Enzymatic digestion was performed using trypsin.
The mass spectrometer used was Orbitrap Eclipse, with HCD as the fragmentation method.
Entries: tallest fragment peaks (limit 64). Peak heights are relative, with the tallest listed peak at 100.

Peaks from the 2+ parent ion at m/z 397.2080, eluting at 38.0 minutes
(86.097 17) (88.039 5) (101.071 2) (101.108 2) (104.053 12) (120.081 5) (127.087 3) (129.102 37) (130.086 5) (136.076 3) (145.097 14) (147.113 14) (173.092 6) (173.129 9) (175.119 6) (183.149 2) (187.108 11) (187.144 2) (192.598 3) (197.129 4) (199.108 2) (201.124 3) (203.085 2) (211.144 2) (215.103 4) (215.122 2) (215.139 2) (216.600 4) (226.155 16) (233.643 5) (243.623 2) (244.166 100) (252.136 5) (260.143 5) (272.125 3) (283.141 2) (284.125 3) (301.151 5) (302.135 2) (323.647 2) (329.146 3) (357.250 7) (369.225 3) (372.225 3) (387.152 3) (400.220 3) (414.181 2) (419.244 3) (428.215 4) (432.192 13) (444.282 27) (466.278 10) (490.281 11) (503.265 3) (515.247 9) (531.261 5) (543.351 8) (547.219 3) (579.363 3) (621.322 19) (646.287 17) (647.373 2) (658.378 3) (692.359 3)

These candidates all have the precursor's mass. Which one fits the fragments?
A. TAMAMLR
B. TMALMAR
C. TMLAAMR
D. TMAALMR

Choice A (TAMAMLR). Matched ions (b and y): 6 for A, 3 for B, 2 for C and 4 for D.

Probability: 99%
Labelled peaks:
86.097	immonium L/I
104.053	immonium M
145.097	a2
173.092	b2
175.119	y1
419.244	y3
490.281	y4
621.322	y5
692.359	y6
Probable co-eluting peptide: MKGDVDVSLPK [z=3] - y1 147.113, y2 244.166, b2 260.143, y3 357.250, b4 432.192, y4 444.282, b5 531.261, y5 543.351, b6 646.287, y6 658.378